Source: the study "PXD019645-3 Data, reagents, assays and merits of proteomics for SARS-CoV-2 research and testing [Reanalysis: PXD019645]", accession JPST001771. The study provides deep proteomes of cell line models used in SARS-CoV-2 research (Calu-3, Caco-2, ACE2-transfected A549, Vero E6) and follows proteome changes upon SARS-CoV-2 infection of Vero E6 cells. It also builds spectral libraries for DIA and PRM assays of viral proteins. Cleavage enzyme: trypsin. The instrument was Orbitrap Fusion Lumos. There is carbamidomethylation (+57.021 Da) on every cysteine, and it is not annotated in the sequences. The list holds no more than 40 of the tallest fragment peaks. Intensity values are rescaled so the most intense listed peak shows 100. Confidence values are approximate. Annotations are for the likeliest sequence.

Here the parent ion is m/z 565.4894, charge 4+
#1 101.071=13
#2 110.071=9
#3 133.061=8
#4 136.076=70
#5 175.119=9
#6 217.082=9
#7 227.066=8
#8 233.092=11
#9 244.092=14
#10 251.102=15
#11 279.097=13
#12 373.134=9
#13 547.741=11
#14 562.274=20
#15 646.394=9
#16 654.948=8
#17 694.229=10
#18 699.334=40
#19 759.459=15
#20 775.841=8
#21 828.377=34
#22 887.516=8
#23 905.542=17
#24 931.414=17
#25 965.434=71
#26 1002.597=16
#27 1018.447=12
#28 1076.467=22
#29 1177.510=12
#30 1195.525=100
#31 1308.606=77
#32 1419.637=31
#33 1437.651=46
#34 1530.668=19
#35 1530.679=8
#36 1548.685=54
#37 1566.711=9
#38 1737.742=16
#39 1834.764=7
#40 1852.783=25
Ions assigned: y1 +R (175.12), y4 +QQM (562.27), y5 +H (699.33), y6 +E (828.38), y7 +H (965.43), y8 2+ +E (547.74), y9 +T (1195.53), y10 +L (1308.61), y11 +E (1437.65), y14 +GDQ (1737.74), y15 +D (1852.78), b2 +YD (279.10), b6 (694.23), y8-H2O (1076.47), y9-H2O (1177.51), y11-H2O (1419.64), y12-NH3 (1548.69), y15-H2O (1834.76), a2 (251.10), int(DQ) (244.09), int(DQE) (373.13), Q immonium (101.07), H immonium (110.07), Y immonium (136.08)
Likeliest peptide: YDQDGDQELTEHEHQQMR - near certain, 99%
Error: -0.4 ppm | Explained intensity: 80% | Cleavages seen: 13 of 17 | Stretches of unproven order: Y1-D2, G5-D6, Q15-M17